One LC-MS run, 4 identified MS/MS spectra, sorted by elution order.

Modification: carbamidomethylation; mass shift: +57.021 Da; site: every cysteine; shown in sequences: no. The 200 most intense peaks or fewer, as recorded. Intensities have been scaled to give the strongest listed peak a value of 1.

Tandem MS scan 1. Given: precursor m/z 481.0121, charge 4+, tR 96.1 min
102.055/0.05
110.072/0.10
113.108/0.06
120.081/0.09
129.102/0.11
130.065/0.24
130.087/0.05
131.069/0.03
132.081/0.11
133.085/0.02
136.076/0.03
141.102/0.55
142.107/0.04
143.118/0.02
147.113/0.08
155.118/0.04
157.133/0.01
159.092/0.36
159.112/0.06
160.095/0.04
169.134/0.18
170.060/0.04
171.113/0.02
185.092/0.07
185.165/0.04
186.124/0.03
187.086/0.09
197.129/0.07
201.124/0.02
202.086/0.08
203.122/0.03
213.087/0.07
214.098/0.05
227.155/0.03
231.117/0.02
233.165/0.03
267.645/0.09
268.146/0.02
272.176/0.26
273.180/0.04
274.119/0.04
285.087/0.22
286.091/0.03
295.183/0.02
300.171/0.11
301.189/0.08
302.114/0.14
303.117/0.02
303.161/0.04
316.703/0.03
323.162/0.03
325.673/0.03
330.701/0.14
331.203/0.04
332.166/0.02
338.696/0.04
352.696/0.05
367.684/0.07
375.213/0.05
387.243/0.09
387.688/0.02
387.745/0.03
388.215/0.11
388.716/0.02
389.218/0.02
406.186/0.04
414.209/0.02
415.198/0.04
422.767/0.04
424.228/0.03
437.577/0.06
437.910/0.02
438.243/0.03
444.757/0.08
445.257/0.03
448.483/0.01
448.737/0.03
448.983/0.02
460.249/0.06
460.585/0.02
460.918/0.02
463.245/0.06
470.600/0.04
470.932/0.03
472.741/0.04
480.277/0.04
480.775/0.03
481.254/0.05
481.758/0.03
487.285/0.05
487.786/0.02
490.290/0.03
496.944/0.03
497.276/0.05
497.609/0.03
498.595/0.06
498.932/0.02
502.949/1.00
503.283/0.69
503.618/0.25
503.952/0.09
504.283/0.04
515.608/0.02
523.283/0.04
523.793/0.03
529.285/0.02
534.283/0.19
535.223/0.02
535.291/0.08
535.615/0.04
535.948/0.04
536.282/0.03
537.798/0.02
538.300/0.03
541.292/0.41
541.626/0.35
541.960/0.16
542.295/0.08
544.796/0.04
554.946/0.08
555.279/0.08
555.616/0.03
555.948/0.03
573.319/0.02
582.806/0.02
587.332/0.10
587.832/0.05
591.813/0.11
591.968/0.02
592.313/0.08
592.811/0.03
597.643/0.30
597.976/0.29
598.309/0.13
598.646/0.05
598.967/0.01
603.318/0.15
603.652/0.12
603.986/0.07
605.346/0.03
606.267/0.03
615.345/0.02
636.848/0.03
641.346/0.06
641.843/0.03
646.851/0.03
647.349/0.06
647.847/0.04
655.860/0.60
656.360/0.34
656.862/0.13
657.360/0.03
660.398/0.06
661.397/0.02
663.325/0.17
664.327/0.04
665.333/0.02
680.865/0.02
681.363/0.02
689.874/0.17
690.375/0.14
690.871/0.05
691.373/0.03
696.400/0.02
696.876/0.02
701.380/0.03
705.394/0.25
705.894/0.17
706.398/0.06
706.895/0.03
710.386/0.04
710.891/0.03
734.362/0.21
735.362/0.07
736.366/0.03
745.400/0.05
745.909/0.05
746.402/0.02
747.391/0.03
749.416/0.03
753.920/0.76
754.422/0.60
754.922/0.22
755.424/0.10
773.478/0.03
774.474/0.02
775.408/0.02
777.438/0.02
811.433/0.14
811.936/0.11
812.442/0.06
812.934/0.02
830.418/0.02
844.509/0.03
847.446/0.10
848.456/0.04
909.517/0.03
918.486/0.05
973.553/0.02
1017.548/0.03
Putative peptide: IWDPVHRVALAEACRK (prob. 99%)
Calculated mass: 1920.0152 Da | Matched intensity: 64%
Labelled peaks: immonium E = 102.055 | immonium H = 110.072 | y1-H2O = 129.102 | y1-NH3 = 130.087 | VA-CO internal = 143.118 | y1 = 147.113 | immonium W = 159.092 | immonium W isotope = 160.095 | PV-CO internal = 169.134 | VA internal = 171.113 | DP-CO internal = 185.092 | PV internal = 197.129 | DP internal = 213.087 | y4++ = 267.645 | y4++ isotope = 268.146 | a2 = 272.176 | a2 isotope = 273.180 | WD-CO internal = 274.119 | b2 = 300.171 | WD internal = 302.114 | WD internal isotope = 303.117 | y5-H2O++ = 323.162 | y5++ = 332.166 | y6++ = 367.684 | b3 = 415.198 | y7++ = 424.228 | y11+++ = 437.577 | y11+++ isotope = 437.910 | y11+++ 2nd isotope = 438.243 | y3 = 463.245 | y12+++ = 470.600 | y12+++ isotope = 470.932 | PVHR internal = 490.290 | y13+++ = 502.949 | y13+++ isotope = 503.283 | y13+++ 2nd isotope = 503.618 | y13+++ 3rd isotope = 503.952 | b9-NH3++ = 529.285 | y4 = 534.283 | y4 isotope = 535.291 | b9++ = 537.798 | b9++ isotope = 538.300 | y14+++ = 541.292 | y14+++ isotope = 541.626 | y14+++ 2nd isotope = 541.960 | y14+++ 3rd isotope = 542.295 | y10++ = 587.332 | y10++ isotope = 587.832 | y15+++ = 603.318 | y15+++ isotope = 603.652 | y15+++ 2nd isotope = 603.986 | y11-H2O++ = 646.851 | y11-NH3++ = 647.349 | y11-NH3++ isotope = 647.847 | y11++ = 655.860 | y11++ isotope = 656.360 | y11++ 2nd isotope = 656.862 | y11++ 3rd isotope = 657.360 | PVHRVA internal = 660.398 | PVHRVA internal isotope = 661.397 | y5 = 663.325 | y5 isotope = 664.327 | y5 2nd isotope = 665.333 | y12-NH3++ = 696.876 | y12++ = 705.394 | y12++ isotope = 705.894 | y12++ 2nd isotope = 706.398 | y12++ 3rd isotope = 706.895 | y6 = 734.362 | y6 isotope = 735.362 | y6 2nd isotope = 736.366 | y13-NH3++ = 745.400 | y13-NH3++ isotope = 745.909 | y13++ = 753.920 | y13++ isotope = 754.422 | y13++ 2nd isotope = 754.922 | y13++ 3rd isotope = 755.424 | y14++ = 811.433 | y14++ isotope = 811.936 | y14++ 2nd isotope = 812.442 | y7-NH3 = 830.418 | y7 = 847.446 | y7 isotope = 848.456 | y8 = 918.486 | y9 = 1017.548

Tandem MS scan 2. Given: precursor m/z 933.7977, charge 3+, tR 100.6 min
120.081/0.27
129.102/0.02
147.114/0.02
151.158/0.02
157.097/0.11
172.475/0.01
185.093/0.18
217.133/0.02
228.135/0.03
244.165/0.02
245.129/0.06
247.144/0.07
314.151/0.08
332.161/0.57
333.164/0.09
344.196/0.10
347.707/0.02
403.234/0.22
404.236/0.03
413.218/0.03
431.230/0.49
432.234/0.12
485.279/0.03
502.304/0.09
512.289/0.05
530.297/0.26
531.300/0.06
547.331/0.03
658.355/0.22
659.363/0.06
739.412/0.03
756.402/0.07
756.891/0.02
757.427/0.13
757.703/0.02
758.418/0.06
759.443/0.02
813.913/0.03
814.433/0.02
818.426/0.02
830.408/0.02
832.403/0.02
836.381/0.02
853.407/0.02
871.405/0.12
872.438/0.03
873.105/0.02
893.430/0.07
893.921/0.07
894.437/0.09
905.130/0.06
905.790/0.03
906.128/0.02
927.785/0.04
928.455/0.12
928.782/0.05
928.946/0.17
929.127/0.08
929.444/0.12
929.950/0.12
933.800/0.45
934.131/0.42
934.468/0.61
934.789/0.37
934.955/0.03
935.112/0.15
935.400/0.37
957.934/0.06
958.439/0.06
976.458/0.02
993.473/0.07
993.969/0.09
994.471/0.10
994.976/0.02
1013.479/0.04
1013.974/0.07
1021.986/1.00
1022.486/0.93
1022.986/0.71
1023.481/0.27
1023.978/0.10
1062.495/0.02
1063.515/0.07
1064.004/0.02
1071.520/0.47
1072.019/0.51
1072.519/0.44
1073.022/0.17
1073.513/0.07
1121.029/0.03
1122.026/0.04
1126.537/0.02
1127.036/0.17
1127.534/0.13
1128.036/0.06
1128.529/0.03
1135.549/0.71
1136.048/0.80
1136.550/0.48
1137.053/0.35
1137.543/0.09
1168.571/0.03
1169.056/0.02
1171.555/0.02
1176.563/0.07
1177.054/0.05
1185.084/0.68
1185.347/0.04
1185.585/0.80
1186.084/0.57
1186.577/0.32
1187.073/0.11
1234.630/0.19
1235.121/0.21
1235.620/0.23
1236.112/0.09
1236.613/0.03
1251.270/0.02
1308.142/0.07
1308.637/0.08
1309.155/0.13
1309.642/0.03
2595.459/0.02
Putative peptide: SPFVVQVGEACNPNACRASGRGLQPK (prob. 90%)
Calculated mass: 2798.3705 Da | Matched intensity: 85%
Labelled peaks: immonium F = 120.081 | y1-H2O = 129.102 | y1 = 147.114 | a2 = 157.097 | b2 = 185.093 | PF-CO internal = 217.133 | VQ internal = 228.135 | y2 = 244.165 | PF internal = 245.129 | FV internal = 247.144 | b3-H2O = 314.151 | b3 = 332.161 | b3 isotope = 333.164 | PFV internal = 344.196 | a4 = 403.234 | a4 isotope = 404.236 | b4-H2O = 413.218 | b4 = 431.230 | b4 isotope = 432.234 | a5 = 502.304 | b5-H2O = 512.289 | b5 = 530.297 | b5 isotope = 531.300 | b6 = 658.355 | b6 isotope = 659.363 | b7-H2O = 739.412 | y14++ = 756.402 | b7 = 757.427 | y24+++ = 872.438 | y16++ = 893.430 | precursor-H2O+++ = 927.785 | y17++ = 928.946 | y17++ isotope = 929.444 | y17++ 2nd isotope = 929.950 | precursor+++ = 933.800 | precursor+++ isotope = 934.131 | precursor+++ 2nd isotope = 934.468 | y18++ = 993.473 | y18++ isotope = 993.969 | y18++ 2nd isotope = 994.471 | y18++ 3rd isotope = 994.976 | y19-NH3++ = 1013.479 | b19-H2O++ = 1013.974 | y19++ = 1021.986 | y19++ isotope = 1022.486 | y19++ 2nd isotope = 1022.986 | y19++ 3rd isotope = 1023.481 | y20++ = 1071.520 | y20++ isotope = 1072.019 | y20++ 2nd isotope = 1072.519 | y20++ 3rd isotope = 1073.022 | b21-NH3++ = 1121.029 | y21-H2O++ = 1126.537 | y21-NH3++ = 1127.036 | y21-NH3++ isotope = 1127.534 | y21-NH3++ 2nd isotope = 1128.036 | y21-NH3++ 3rd isotope = 1128.529 | y21++ = 1135.549 | y21++ isotope = 1136.048 | y21++ 2nd isotope = 1136.550 | y21++ 3rd isotope = 1137.053 | y22-NH3++ = 1176.563 | y22++ = 1185.084 | y22++ isotope = 1185.585 | y22++ 2nd isotope = 1186.084 | y22++ 3rd isotope = 1186.577 | y23++ = 1234.630 | y23++ isotope = 1235.121 | y23++ 2nd isotope = 1235.620 | y23++ 3rd isotope = 1236.112 | y24++ = 1308.142 | y24++ isotope = 1308.637

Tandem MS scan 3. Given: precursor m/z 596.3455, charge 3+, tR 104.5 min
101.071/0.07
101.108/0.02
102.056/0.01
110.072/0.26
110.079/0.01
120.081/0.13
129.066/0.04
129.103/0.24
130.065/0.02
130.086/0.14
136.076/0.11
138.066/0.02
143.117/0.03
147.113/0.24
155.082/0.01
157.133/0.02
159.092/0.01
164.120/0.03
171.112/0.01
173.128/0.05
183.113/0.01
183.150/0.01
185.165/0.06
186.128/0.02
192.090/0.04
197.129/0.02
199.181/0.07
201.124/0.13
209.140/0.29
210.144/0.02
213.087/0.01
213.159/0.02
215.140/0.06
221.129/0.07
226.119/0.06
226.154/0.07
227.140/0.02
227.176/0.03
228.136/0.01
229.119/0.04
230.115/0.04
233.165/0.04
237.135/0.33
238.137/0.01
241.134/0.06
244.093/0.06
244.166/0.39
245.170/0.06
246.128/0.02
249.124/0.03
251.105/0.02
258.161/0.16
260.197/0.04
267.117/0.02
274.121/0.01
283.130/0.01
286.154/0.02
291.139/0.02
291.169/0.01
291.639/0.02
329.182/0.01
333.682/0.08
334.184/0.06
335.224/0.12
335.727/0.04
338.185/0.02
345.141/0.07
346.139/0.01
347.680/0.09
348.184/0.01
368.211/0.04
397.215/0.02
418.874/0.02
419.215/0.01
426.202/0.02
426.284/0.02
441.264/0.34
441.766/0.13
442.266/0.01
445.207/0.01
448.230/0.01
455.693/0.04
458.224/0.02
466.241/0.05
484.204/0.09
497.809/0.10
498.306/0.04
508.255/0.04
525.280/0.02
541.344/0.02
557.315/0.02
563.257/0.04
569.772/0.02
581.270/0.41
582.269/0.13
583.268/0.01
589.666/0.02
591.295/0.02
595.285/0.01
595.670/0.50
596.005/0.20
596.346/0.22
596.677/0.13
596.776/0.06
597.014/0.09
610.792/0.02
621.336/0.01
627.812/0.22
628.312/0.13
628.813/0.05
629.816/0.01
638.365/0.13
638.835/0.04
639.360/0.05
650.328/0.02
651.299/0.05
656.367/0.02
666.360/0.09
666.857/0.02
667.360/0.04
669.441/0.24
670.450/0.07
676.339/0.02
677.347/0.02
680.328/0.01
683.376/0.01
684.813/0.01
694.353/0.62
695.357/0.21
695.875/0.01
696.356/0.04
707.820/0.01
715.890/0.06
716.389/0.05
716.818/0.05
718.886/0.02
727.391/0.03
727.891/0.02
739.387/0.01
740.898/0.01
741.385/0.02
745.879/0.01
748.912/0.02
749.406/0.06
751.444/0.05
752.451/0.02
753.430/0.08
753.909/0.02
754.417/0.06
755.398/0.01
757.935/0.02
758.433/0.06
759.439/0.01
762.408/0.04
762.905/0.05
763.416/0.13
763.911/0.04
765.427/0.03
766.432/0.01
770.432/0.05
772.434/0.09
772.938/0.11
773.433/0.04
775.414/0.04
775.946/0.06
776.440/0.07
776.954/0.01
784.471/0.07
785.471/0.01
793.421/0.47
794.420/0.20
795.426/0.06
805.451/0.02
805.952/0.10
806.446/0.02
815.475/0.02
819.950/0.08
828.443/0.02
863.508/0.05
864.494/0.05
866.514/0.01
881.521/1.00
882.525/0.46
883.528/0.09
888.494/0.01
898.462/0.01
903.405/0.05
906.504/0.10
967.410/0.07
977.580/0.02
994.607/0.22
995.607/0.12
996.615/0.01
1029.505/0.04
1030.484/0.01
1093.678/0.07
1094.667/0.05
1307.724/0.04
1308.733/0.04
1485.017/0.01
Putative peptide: HVTQDIVLPDGRVIPK (prob. 99%)
Calculated mass: 1786.0101 Da | Matched intensity: 66%
Labelled peaks: immonium Q = 101.071 | immonium K = 101.108 | immonium H = 110.072 | y1-H2O = 129.103 | y1-NH3 = 130.086 | y1 = 147.113 | VT-CO internal = 173.128 | VT-H2O internal = 183.113 | IV-CO internal = 185.165 | VT internal = 201.124 | a2 = 209.140 | a2 isotope = 210.144 | PD internal = 213.087 | IV internal = 213.159 | y2-H2O = 226.154 | y2-NH3 = 227.140 | DI internal = 229.119 | TQ internal = 230.115 | b2 = 237.135 | b2 isotope = 238.137 | QD internal = 244.093 | y2 = 244.166 | y2 isotope = 245.170 | b5++ = 291.139 | VTQ internal = 329.182 | y6++ = 335.224 | y6++ isotope = 335.727 | b3 = 338.185 | TQD internal = 345.141 | b6++ = 347.680 | b6++ isotope = 348.184 | b7++ = 397.215 | GRVI internal = 426.284 | y8++ = 441.264 | y8++ isotope = 441.766 | y8++ 2nd isotope = 442.266 | b4-H2O = 448.230 | TQDI internal = 458.224 | b4 = 466.241 | y9++ = 497.809 | PDGRV internal = 525.280 | b5-H2O = 563.257 | b5 = 581.270 | b5 isotope = 582.269 | b5 2nd isotope = 583.268 | precursor+++ = 596.346 | precursor+++ isotope = 596.677 | precursor+++ 2nd isotope = 597.014 | PDGRVI internal = 638.365 | b12++ = 666.360 | b12++ isotope = 666.857 | y6 = 669.441 | y6 isotope = 670.450 | b6-H2O = 676.339 | b6-H2O isotope = 677.347 | b6 = 694.353 | b6 isotope = 695.357 | b6 2nd isotope = 696.356 | b13++ = 715.890 | b13++ isotope = 716.389 | a7 = 765.427 | a7 isotope = 766.432 | b14++ = 772.434 | b14++ isotope = 772.938 | b14++ 2nd isotope = 773.433 | b7-H2O = 775.414 | y14++ = 775.946 | y7 = 784.471 | y7 isotope = 785.471 | b7 = 793.421 | b7 isotope = 794.420 | b7 2nd isotope = 795.426 | y8-H2O = 863.508 | y8-NH3 = 864.494 | y8 = 881.521 | y8 isotope = 882.525 | y8 2nd isotope = 883.528 | b8-H2O = 888.494 | b8 = 906.504 | y9-NH3 = 977.580 | y9 = 994.607 | y9 isotope = 995.607 | y9 2nd isotope = 996.615 | y10 = 1093.678

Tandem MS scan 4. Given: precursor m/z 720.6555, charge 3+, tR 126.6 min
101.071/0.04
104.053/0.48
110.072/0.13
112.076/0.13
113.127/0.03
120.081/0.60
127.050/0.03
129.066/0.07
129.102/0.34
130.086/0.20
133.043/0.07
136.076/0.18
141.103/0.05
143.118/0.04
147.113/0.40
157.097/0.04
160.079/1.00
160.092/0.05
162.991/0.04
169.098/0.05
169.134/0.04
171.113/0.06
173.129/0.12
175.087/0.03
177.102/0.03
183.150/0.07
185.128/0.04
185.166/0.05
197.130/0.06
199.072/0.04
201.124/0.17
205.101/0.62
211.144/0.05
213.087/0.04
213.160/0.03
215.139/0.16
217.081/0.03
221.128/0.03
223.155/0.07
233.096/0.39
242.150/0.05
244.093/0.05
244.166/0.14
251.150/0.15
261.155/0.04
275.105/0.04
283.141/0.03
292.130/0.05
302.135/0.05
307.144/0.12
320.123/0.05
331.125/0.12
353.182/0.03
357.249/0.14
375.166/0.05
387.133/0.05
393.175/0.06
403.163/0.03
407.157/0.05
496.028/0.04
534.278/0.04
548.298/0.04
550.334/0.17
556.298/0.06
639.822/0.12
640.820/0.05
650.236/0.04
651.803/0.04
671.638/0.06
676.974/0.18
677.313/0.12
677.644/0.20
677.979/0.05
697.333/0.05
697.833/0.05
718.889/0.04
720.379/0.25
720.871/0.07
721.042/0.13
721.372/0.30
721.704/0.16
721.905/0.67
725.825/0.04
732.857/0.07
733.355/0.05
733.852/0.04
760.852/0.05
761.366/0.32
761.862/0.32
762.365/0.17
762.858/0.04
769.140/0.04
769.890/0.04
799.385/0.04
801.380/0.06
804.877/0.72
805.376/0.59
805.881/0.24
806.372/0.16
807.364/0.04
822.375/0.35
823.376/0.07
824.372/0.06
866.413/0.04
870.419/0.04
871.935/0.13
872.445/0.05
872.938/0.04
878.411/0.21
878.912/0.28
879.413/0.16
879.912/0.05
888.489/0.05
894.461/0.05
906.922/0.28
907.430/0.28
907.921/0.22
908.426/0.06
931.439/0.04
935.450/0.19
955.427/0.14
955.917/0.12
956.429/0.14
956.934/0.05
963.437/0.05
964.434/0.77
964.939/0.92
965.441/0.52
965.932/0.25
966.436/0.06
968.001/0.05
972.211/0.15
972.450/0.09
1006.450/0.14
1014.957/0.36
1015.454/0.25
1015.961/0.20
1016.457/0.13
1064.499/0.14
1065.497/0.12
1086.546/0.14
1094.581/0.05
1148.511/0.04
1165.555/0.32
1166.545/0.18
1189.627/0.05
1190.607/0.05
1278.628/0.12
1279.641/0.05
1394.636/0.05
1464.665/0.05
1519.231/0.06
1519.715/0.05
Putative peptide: MTN[Deamidated]GFSGADLTEICQRACK (prob. 99%)
Calculated mass: 2158.9446 Da | Matched intensity: 62%
Labelled peaks: immonium Q = 101.071 | immonium M = 104.053 | immonium F = 120.081 | GA internal = 129.066 | y1-H2O = 129.102 | y1-NH3 = 130.086 | immonium C(cam) = 133.043 | y1 = 147.113 | LT-H2O internal = 197.130 | TN[Deamidated]-H2O internal = 199.072 | a2 = 205.101 | LT internal = 215.139 | TN[Deamidated] internal = 217.081 | b2 = 233.096 | GAD internal = 244.093 | GFS internal = 292.130 | y2 = 307.144 | a3 = 320.123 | SGAD internal = 331.125 | b4-H2O = 387.133 | EIC internal = 403.163 | N[Deamidated]GFS internal = 407.157 | y4 = 534.278 | y10++ = 639.822 | y18+++ = 676.974 | y18+++ isotope = 677.313 | y18+++ 2nd isotope = 677.644 | y18+++ 3rd isotope = 677.979 | y11++ = 697.333 | y11++ isotope = 697.833 | y12++ = 732.857 | y12++ isotope = 733.355 | y12++ 2nd isotope = 733.852 | y13++ = 761.366 | y13++ isotope = 761.862 | y13++ 2nd isotope = 762.365 | y14++ = 804.877 | y14++ isotope = 805.376 | y14++ 2nd isotope = 805.881 | y6 = 822.375 | y6 isotope = 823.376 | y6 2nd isotope = 824.372 | y15++ = 878.411 | y15++ isotope = 878.912 | y15++ 2nd isotope = 879.413 | y15++ 3rd isotope = 879.912 | y16++ = 906.922 | y16++ isotope = 907.430 | y7 = 935.450 | y17-H2O++ = 955.427 | y17-NH3++ = 955.917 | y17++ = 964.434 | y17++ isotope = 964.939 | y17++ 2nd isotope = 965.441 | y18-NH3++ = 1006.450 | y18++ = 1014.957 | y18++ isotope = 1015.454 | y18++ 2nd isotope = 1015.961 | y18++ 3rd isotope = 1016.457 | y8 = 1064.499 | y8 isotope = 1065.497 | y9-NH3 = 1148.511 | y9 = 1165.555 | y10 = 1278.628 | y10 isotope = 1279.641

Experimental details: The sample originates from Homo sapiens. Recorded for this sample: method: Q Exactive, LC-MS/MS. The proteins had been digested by trypsin. Ions fragmented via HCD.